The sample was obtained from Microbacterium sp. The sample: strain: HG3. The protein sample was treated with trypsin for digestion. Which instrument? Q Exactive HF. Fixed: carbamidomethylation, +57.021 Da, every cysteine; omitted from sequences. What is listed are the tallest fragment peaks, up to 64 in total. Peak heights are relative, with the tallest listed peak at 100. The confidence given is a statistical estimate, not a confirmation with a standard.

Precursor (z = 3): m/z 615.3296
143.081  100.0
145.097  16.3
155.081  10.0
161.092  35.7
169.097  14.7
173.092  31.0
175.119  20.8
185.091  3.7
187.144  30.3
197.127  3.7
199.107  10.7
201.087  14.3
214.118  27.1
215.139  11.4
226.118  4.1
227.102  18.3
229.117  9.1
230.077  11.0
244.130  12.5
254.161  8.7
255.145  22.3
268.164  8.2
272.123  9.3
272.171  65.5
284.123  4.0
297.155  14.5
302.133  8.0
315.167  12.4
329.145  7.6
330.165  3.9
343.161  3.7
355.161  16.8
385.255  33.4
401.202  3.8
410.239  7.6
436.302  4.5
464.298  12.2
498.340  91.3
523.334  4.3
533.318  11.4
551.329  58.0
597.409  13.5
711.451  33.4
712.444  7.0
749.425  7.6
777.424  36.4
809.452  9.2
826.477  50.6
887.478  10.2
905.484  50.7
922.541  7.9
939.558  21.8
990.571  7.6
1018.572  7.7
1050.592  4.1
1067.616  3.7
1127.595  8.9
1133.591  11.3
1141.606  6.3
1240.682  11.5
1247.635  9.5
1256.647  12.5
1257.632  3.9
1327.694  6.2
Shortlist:
- AAATIDALREKLETAEAA, tentative
Neutral mass: 1842.967 Da
Peaks accounted for:
y(2)+: 161.092
b(2)+: 143.081
b(3)+: 214.118
b(4)+: 315.167
y(3)-H2O+: 272.123
y(4)-H2O+: 343.161
b(4)-H2O+: 297.155
b(5)-H2O+: 410.239
Probable second peptide in the scan: RPPLSPEQIDNVLIPR [z=3] - y(1)+ 175.119, b(2)+ 254.161, y(2)+ 272.171, y(3)+ 385.255, b(4)+ 464.298, y(4)+ 498.340, b(5)+ 551.329, y(5)+ 597.409, y(6)+ 711.451, b(7)+ 777.424, y(7)+ 826.477, b(8)+ 905.484, y(8)+ 939.558, b(9)+ 1018.572, y(9)+ 1067.616, b(10)+ 1133.591, b(11)+ 1247.635